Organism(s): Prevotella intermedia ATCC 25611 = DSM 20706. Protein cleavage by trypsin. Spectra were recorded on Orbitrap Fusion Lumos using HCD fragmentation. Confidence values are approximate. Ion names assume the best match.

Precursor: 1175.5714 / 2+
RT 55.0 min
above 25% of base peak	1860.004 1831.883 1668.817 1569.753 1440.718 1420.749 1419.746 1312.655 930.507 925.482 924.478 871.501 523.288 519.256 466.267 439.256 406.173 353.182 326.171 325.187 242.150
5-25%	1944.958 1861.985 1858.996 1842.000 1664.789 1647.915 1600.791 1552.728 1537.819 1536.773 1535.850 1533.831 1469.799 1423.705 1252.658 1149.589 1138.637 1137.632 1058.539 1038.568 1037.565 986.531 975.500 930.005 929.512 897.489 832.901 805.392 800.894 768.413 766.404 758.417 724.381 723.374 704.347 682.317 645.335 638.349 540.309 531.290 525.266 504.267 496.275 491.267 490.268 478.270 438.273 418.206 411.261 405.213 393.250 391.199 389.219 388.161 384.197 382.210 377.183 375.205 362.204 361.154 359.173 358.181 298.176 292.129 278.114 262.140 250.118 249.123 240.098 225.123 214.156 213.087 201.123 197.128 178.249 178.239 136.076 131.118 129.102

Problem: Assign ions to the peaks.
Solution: 262.140 = y2+ +DK | 504.267 = y4+ +EI | 704.347 = y6+ +AE | 805.392 = y7+ +T | 975.500 = y9+ +GI | 1664.789 = y15+ | 832.901 = y15++ | 240.098 = b2+ +(-17.03)-QQ | 353.182 = b3+ +I | 466.267 = b4+ +L | 523.288 = b5+ +G | 129.102 = y1-H2O+ | 1058.539 = y10-CH4SO+ | 1600.791 = y15-CH4SO+ | 800.894 = y15-CH4SO++ | 325.187 = a3+ | 438.273 = a4+ | 136.076 = immonium Y

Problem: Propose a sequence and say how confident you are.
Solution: (-17.03)-QQILGYPLM(+15.99)NAM(+15.99)GITAEEIDK (confidence 99%)
Probably mixed in: IQFTPDLLPADVIGTQIYSQK, 2+, precursor 1174.13. Ions: 242.150 = b2+ | 362.204 = y3+ | 389.219 = b3+ | 490.268 = b4+ | 525.266 = y4+ | 638.349 = y5+ | 924.478 = y8+ | 1037.565 = y9+ | 1419.746 = y13+